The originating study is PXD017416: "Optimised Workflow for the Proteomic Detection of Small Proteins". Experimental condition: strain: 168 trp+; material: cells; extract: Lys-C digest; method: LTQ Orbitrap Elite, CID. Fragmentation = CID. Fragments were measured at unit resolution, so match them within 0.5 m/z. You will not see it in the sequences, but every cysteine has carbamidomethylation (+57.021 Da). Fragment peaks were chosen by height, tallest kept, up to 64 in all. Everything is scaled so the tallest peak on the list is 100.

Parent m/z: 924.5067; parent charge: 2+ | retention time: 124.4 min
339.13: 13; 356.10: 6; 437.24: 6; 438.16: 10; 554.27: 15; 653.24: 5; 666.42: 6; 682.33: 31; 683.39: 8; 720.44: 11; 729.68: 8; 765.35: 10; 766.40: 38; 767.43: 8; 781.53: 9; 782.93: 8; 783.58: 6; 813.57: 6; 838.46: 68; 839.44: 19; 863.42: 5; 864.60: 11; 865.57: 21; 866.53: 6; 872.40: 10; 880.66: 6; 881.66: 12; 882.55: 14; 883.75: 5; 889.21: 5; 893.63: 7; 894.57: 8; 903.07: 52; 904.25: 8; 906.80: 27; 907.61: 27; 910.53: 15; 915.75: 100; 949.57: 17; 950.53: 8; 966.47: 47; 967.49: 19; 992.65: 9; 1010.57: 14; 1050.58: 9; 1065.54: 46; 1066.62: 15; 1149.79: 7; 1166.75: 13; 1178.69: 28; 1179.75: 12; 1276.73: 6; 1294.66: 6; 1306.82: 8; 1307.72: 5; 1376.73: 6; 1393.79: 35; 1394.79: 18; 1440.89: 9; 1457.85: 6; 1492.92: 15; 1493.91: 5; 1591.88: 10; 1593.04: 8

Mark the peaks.
| m/z | ion |
|---|---|
| 554.27 | y4 |
| 682.33 | y5 +Q |
| 781.53 | y6 +V |
| 838.46 | y7 +G |
| 966.47 | y8 +Q |
| 1065.54 | y9 +V |
| 1178.69 | y10 +L |
| 1306.82 | y11 +Q |
| 1393.79 | y12 +S |
| 1492.92 | y13 +V |
| 1591.88 | y14 +V |
| 356.10 | b3 +QQV |
| 783.58 | b7 |
| 882.55 | b8 +V |
| 1010.57 | b9 +Q |
| 1166.75 | b11 +GV |
| 1294.66 | b12 +Q |
| 1457.85 | b13 +Y |
| 949.57 | y8-NH3 |
| 1376.73 | y12-NH3 |
| 339.13 | b3-NH3 |
| 437.24 | b4-H2O |
| 438.16 | b4-NH3 |
| 653.24 | b6-NH3 |
| 765.35 | b7-H2O |
| 766.40 | b7-NH3 |
| 864.60 | b8-H2O |
| 865.57 | b8-NH3 |
| 992.65 | b9-H2O |
| 1050.58 | b10-NH3 |
| 1276.73 | b12-H2O |
| 915.75 | precursor-H2O^2+ |
| 683.39 | y5 iso1 |
| 767.43 | b7-NH3 iso1 |
| 839.44 | y7 iso1 |
| 866.53 | b8-NH3 iso1 |
| 883.75 | b8 iso1 |
| 950.53 | y8-NH3 iso1 |
| 967.49 | y8 iso1 |
| 1066.62 | y9 iso1 |
| 1179.75 | y10 iso1 |
| 1307.72 | y11 iso1 |
| 1394.79 | y12 iso1 |
| 1493.91 | y13 iso1 |
| 1593.04 | y14 iso1 |

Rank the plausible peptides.
QQVVSQLVQGVQYLMK
Conf.: confident

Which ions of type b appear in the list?
b3, b7, b8, b9, b11, b12 and b13.

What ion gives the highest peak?
At m/z 915.75 the ion is precursor-H2O^2+, which denotes the whole peptide after loss of water.